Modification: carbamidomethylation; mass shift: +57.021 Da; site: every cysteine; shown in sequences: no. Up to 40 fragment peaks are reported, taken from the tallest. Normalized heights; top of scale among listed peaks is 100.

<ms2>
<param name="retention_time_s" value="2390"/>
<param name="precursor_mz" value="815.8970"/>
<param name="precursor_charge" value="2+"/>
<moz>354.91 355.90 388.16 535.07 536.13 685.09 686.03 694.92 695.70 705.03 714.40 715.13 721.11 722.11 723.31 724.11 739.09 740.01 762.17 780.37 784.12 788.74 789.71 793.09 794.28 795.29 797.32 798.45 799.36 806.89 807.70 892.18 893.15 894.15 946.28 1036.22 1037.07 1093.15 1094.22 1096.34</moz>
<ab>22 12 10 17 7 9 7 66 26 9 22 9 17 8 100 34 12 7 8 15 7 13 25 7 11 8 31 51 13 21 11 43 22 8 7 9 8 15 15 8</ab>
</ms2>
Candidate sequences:
1) GQGPPTGGSPPYFGPSK - very high
Matched intensity: 47%
Backbone bonds with an ion: 7 of 16
Measured neutral mass: 1629.779 Da
Peak labels: 388.16 y4, 535.07 y5, 892.18 y8, 1036.22 y10, 1093.15 y11, 694.92 y14²⁺, 723.31 y15²⁺, 739.09 b9, 1096.34 b12, 721.11 b9-H2O, 806.89 p-H2O²⁺, 536.13 y5 isotope, 740.01 b9 isotope, 893.15 y8 isotope

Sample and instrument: Digestion protease: trypsin. The peptide ions were fragmented by CID. Fragment m/z values are accurate only to about 0.5.